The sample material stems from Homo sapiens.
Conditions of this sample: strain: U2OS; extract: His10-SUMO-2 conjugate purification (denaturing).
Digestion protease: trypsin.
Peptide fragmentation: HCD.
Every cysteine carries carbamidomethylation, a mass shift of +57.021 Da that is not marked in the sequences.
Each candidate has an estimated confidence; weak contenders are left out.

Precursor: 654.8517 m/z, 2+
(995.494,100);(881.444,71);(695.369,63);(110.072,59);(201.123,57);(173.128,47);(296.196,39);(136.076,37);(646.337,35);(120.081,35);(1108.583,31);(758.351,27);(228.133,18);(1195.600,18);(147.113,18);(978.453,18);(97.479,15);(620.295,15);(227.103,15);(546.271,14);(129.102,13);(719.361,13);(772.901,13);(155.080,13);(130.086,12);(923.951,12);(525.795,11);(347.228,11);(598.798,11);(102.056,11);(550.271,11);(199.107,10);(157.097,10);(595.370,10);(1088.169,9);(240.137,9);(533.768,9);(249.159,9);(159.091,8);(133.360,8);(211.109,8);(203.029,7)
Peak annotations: 147.113 y1 +K, 347.228 y3 +SL, 695.369 y6 +SNF, 881.444 y7 +W, 995.494 y8 +N, 1108.583 y9 +I, 1195.600 y10 +S, 201.123 b2 +LS, 129.102 y1-H2O, 130.086 y1-NH3, 978.453 y8-NH3, 546.271 y9-NH3(2+), 296.196 b3-H2O, 173.128 a2, 646.337 precursor-NH3(2+), 228.133 int(IN), 120.081 immonium F, 159.091 immonium W
Peptide: LSINWSNFSLK [99%]
Calculated mass: 1307.6874 Da
Precursor mass error: +1.1 ppm
Cleavages seen: 7 of 10
Organism: Homo sapiens